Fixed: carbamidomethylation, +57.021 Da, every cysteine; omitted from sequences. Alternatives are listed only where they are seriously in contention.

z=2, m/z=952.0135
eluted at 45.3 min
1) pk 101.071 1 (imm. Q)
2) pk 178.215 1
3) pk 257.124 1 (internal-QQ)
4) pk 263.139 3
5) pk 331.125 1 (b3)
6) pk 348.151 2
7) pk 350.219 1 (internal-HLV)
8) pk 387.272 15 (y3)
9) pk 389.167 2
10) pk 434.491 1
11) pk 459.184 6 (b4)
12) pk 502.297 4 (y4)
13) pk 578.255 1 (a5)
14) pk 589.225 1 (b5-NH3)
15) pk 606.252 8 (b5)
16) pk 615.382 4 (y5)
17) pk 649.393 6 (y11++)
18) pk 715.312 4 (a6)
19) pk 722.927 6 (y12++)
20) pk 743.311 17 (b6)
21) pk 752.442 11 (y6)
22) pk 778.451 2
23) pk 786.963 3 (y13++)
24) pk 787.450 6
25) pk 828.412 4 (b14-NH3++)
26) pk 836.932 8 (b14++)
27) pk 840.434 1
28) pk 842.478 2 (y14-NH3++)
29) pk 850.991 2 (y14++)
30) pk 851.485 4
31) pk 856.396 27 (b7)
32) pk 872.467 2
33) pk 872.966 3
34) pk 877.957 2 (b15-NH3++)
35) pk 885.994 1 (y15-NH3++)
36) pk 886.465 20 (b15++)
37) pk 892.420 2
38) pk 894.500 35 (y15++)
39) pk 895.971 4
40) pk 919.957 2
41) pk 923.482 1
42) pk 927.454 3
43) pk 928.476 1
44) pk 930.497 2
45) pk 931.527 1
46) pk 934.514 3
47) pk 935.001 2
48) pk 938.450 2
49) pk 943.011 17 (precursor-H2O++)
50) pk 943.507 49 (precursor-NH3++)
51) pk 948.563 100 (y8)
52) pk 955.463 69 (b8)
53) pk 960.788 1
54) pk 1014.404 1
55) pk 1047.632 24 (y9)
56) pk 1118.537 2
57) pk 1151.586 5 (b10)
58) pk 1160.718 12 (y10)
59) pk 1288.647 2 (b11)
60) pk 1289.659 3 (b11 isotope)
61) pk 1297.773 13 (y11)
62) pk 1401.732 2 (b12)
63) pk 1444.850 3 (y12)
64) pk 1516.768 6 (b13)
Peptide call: DSQQFHLVPVHLDRVL 99%
Modifications: none
Molecular formula: C86H135N25O24
Precursor mass error: +0.7 ppm
Cleavages seen: 14 of 15
Neutral mass: 1902.012 Da
Order not shown by the fragments: P9-V10

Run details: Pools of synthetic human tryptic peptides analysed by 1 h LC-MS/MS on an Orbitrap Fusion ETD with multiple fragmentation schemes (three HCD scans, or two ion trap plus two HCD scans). Conditions of this sample: run type: standard. Dissociation method: HCD. Origin: chemical peptide synthesis.